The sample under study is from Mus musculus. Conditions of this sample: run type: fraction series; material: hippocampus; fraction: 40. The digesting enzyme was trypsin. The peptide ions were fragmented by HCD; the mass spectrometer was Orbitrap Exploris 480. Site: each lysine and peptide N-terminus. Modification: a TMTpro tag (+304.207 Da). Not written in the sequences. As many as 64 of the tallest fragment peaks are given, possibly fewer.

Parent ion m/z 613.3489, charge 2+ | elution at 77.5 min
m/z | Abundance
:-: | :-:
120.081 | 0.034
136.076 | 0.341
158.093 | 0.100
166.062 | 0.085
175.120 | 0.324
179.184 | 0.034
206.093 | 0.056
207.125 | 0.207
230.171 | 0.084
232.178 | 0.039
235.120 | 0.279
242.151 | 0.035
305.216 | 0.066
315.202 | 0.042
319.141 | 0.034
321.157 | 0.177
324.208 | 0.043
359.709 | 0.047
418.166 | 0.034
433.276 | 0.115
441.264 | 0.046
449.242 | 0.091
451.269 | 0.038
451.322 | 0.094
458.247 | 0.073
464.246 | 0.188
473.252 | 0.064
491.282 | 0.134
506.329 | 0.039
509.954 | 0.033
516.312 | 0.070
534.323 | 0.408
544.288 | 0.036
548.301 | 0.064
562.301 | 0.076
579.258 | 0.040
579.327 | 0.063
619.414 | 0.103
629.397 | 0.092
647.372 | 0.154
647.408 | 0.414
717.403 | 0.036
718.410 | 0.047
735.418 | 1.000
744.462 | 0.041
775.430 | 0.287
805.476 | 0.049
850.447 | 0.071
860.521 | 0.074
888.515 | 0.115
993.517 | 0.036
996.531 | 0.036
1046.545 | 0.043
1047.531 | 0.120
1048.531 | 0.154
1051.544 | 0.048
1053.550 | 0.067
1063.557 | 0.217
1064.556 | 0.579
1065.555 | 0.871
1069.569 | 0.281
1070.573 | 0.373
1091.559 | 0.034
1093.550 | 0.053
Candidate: ADGVAGLYR - 99%
Modifications: only the fixed ones
Chemical formula: C48[13C]7H89N13[15N]2O16
Calculated monoisotopic mass: 1224.6787 Da
Protein's organism: Mus musculus
Observed mass: 1224.683 Da
Stretches of unproven order: none
Explained peaks: 136.076 is immonium Y; 158.093 is y1-NH3; 175.120 is y1; 242.151 is internal-AGL; 305.216 is tag ion; 321.157 is y2-NH3; 451.269 is y3; 491.282 is b2; 548.301 is b3; 562.301 is y5-NH3; 579.327 is y5; 647.372 is b4; 718.410 is b5; 735.418 is y7; 775.430 is b6; 850.447 is y8; 860.521 is a7; 888.515 is b7